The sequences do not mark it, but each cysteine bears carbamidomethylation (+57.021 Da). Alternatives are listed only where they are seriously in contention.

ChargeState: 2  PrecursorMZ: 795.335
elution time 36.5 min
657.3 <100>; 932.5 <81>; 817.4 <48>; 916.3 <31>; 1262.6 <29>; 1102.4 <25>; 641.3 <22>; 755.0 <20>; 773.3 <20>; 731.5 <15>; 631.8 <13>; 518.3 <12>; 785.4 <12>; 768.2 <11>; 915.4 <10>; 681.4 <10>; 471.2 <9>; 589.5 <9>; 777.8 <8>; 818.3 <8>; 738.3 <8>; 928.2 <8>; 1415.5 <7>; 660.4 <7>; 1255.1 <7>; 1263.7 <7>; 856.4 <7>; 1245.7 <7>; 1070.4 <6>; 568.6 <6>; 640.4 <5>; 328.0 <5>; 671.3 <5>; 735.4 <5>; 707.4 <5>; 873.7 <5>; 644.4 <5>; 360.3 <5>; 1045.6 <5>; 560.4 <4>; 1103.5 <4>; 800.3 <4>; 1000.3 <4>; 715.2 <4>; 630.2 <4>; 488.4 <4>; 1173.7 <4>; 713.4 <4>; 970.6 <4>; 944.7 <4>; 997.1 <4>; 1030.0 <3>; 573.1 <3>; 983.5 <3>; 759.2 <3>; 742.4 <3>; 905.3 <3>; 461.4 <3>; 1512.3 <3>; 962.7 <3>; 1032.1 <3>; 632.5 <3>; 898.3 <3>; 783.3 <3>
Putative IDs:
* GGNVCGIDCPPQCR	very high, 99%
Calculated monoisotopic mass: 1588.6545 Da
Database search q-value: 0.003
Protein match: Spider silk-constituting element SpiCE-NMa2A5 (SpiCE-NMa2A5, A0A8X6USZ9)
Position in protein: 80-93
Precursor neutral mass: 1588.655 Da
Termini: one end was not made by the enzyme
Peak assignments:
657.3 <100> (y5); 932.5 <81> (y7); 817.4 <48> (y6); 916.3 <31> (b9-NH3); 1262.6 <29> (y10); 1102.4 <25> (y9); 641.3 <22> (b7-NH3); 755.0 <20> (unassigned); 773.3 <20> (b8); 731.5 <15> (unassigned); 631.8 <13> (y10²⁺); 518.3 <12> (unassigned); 785.4 <12> (unassigned); 768.2 <11> (unassigned); 915.4 <10> (b9-H2O or y7-NH3); 681.4 <10> (y11²⁺); 471.2 <9> (b5-NH3); 589.5 <9> (unassigned); 777.8 <8> (unassigned); 818.3 <8> (y6 iso1); 738.3 <8> (y12²⁺); 928.2 <8> (unassigned); 1415.5 <7> (b13); 660.4 <7> (unassigned); 1255.1 <7> (unassigned); 1263.7 <7> (y10 iso1); 856.4 <7> (unassigned); 1245.7 <7> (unassigned); 1070.4 <6> (unassigned); 568.6 <6> (unassigned); 640.4 <5> (unassigned); 328.0 <5> (b4); 671.3 <5> (unassigned); 735.4 <5> (unassigned); 707.4 <5> (unassigned); 873.7 <5> (unassigned); 644.4 <5> (unassigned); 360.3 <5> (unassigned); 1045.6 <5> (y8); 560.4 <4> (y4); 1103.5 <4> (y9 iso1); 800.3 <4> (y6-NH3); 1000.3 <4> (unassigned); 715.2 <4> (unassigned); 630.2 <4> (unassigned); 488.4 <4> (unassigned); 1173.7 <4> (unassigned); 713.4 <4> (unassigned); 970.6 <4> (unassigned); 944.7 <4> (unassigned); 997.1 <4> (unassigned); 1030.0 <3> (unassigned); 573.1 <3> (unassigned); 983.5 <3> (unassigned); 759.2 <3> (unassigned); 742.4 <3> (unassigned); 905.3 <3> (unassigned); 461.4 <3> (unassigned); 1512.3 <3> (unassigned); 962.7 <3> (unassigned); 1032.1 <3> (unassigned); 632.5 <3> (unassigned); 898.3 <3> (unassigned); 783.3 <3> (unassigned)

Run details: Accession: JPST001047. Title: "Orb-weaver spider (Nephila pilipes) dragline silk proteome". The sample under study is from Nephila pilipes. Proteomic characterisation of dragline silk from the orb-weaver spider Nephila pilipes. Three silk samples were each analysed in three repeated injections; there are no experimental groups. Experimental condition: material: dragline silk. enzyme=trypsin. MS/MS acquired on LTQ Orbitrap. MS2 resolution: low (0.5 m/z tolerance).